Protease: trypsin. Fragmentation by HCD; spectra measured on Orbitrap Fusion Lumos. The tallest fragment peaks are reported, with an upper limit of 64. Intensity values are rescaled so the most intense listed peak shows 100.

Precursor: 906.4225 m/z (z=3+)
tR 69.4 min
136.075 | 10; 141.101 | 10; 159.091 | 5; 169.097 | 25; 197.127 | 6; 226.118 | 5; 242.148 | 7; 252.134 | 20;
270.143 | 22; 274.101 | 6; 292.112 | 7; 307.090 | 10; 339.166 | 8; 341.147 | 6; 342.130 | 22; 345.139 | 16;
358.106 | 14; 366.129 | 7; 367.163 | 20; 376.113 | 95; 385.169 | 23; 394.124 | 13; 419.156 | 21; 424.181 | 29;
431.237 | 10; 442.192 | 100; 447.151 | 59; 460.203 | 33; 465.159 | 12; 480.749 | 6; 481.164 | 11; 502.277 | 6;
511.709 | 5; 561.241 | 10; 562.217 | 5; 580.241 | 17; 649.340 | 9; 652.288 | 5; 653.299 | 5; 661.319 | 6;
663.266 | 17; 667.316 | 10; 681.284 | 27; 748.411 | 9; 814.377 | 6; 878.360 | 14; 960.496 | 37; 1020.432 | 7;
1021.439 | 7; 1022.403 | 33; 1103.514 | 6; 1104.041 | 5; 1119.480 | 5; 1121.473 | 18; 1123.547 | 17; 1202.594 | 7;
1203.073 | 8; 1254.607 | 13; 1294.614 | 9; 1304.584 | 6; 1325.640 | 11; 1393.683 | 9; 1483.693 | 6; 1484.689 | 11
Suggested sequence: [+27.9949]-HGEEVTPEDVLSAAMYPDVFAHFK, probability 0.80 / something else, probability 0.20
Ion assignments: 136.08 imm. Y; 341.15 b6²⁺; 342.13 int(PED); 431.24 y3; 480.75 y8²⁺; 481.16 b4; 502.28 y4; 511.71 b9²⁺; 561.24 b10²⁺; 562.22 b5-H2O; 580.24 b5; 649.34 y5; 652.29 b12-H2O²⁺; 663.27 b6-H2O; 667.32 int(PDVFAH); 681.28 b6; 748.41 y6; 960.50 y8; 1022.40 b9; 1121.47 b10; 1123.55 y9; 1254.61 y10; 1325.64 y11; 1483.69 y13; 1484.69 y13+i